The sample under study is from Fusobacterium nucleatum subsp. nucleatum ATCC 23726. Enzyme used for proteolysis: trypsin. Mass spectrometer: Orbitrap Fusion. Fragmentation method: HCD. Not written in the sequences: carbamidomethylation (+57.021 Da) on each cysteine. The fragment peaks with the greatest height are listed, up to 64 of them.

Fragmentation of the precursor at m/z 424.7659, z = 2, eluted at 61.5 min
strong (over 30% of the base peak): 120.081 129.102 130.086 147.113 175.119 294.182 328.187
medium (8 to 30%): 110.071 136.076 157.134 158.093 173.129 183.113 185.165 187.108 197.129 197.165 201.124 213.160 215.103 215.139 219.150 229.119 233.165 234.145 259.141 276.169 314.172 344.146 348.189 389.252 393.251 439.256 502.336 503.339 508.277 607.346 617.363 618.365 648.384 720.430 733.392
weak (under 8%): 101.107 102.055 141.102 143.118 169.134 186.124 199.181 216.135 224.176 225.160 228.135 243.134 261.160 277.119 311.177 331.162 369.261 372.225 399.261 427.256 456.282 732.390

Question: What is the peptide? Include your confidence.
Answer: KLVDVFK, confident

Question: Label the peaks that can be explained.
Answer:
129.102  y1-H2O
147.113  y1
120.081  Imm-F
294.182  y2
328.187  LVD internal
130.086  y1-NH3
314.172  VDV internal
607.346  y5
393.251  y3
439.256  b4-NH3
276.169  y2-H2O
720.430  y6
508.277  y4
225.160  b2-NH3
101.107  a1
456.282  b4
224.176  b2-H2O
427.256  LVDV internal

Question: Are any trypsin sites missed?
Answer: The number of missed sites is 1: after K1.

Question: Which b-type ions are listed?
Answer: b4.

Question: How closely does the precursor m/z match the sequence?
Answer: That is an error of +0.6 ppm, since the calculated m/z is 424.7656.

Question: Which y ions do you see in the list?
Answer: y1, y2, y3, y4, y5 and y6.